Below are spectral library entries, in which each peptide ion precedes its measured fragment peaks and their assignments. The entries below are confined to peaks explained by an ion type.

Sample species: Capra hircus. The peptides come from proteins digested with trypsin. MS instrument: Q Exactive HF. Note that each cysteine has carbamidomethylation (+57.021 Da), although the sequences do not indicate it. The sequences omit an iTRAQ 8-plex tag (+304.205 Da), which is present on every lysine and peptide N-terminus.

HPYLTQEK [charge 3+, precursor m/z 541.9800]
(442.268, 100)(b1) (233.129, 70)(int. PY-CO) (414.273, 39)(a1) (110.071, 31)(imm H) (261.124, 31)(int. PY) (221.637, 25)(b1²⁺) (451.315, 22)(y1) (270.164, 19)(b2²⁺) (351.696, 18)(b3²⁺) (305.209, 17)(cleaved tag)
(136.076, 11)(imm Y) (809.467, 11)(y4) (580.358, 11)(y2) (691.389, 8)(y3-NH3) (101.071, 7)(imm Q) (562.348, 6)(y2-H2O) (449.756, 6)(b5-H2O²⁺) (230.112, 5)(int. TQ) (345.705, 4)(y3-H2O²⁺)
Reliability: 99%

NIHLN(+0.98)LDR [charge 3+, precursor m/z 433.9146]
(110.071, 100)(imm H) (419.252, 59)(b1) (175.119, 29)(y1) (403.230, 24)(y3) (532.336, 17)(b2) (518.257, 16)(y4) (631.341, 12)(y5) (504.340, 10)(a2) (273.119, 6)(y2-NH3) (501.230, 6)(y4-NH3)
(158.092, 6)(y1-NH3) (223.156, 5)(int. IH-CO) (229.118, 4)(int. LN(+0.98)) (251.151, 3)(int. IH) (201.123, 3)(int. LN(+0.98)-CO) (335.202, 3)(b3²⁺) (112.087, 3)(imm R-NH3) (768.398, 2)(y6) (386.204, 2)(y3-NH3) (290.147, 2)(y2)
(366.177, 2)(int. HLN(+0.98))
Reliability: 99%

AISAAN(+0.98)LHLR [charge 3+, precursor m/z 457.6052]
(376.245, 100)(b1) (538.346, 51)(y4) (110.071, 39)(imm H) (175.119, 30)(y1) (558.349, 24)(b3-H2O) (653.373, 21)(y5) (425.261, 20)(y3) (489.330, 20)(b2) (251.151, 16)(int. LH) (213.134, 16)(y3²⁺)
(288.203, 13)(y2) (724.409, 13)(y6) (576.361, 12)(b3) (408.236, 10)(y3-NH3) (131.082, 9)(int. SA-CO) (882.476, 9)(y8) (327.190, 8)(y5²⁺) (461.337, 8)(a2) (159.076, 8)(int. SA) (201.124, 7)(int. IS)
(223.155, 7)(int. LH-CO) (636.348, 6)(y5-NH3) (521.322, 6)(y4-NH3) (348.252, 6)(a1) (366.180, 6)(int. N(+0.98)LH) (795.441, 5)(y7)
Reliability: 99%